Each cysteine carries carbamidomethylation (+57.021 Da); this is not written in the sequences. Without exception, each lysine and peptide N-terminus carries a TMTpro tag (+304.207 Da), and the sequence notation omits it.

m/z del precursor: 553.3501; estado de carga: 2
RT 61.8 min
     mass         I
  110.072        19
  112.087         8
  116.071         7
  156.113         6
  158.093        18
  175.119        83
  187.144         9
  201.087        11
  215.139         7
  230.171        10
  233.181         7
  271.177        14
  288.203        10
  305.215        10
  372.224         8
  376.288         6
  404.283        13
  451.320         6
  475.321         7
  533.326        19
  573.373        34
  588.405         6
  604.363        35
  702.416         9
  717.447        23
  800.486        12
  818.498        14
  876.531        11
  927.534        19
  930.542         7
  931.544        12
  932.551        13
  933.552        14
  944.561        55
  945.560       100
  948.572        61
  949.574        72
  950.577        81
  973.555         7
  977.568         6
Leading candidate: VEALTLR
Reliability: 99%
Mods: only the fixed ones; Bonds covered: 6 of 6; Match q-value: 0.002; Taxon: Homo sapiens; Order taken from the database: none
Fragment ions:
175.119 → y1
604.363 → b3
573.373 → y5
717.447 → b4
533.326 → b2
158.093 → y1-NH3
818.498 → b5
271.177 → y2-NH3
404.283 → b1
800.486 → b5-H2O
288.203 → y2
305.215 → tag ion
702.416 → y6
112.087 → imm. R-NH3
372.224 → y3-NH3
376.288 → a1

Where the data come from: Experimental condition: organism: Homo sapiens; influenza A virus; strain: A549; material: cells; fraction: F13. Digestion was done with trypsin. The data were collected using HCD fragmentation.